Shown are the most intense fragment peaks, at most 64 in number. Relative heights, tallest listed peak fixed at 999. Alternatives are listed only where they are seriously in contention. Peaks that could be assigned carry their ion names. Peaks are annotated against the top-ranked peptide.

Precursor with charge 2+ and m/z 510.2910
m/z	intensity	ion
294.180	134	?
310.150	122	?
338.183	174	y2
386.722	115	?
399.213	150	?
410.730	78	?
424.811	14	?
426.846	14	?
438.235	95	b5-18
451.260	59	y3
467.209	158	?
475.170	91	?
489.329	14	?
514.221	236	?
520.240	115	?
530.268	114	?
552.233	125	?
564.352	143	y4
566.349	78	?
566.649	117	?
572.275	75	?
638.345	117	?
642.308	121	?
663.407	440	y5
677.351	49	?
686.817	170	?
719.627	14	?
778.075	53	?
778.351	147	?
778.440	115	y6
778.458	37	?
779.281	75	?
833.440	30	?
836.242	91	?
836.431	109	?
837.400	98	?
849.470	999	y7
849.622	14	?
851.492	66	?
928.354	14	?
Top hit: GIADVLLYR
Posterior probability: 0.99
Precursor mass error: -13.4 ppm
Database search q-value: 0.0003
Specificity: one end was not made by the enzyme

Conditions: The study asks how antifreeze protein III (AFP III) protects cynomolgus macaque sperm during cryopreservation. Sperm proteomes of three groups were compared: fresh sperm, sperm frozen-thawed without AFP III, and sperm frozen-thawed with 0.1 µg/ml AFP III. The protein sample was treated with trypsin for digestion. Acquired on timsTOF Pro.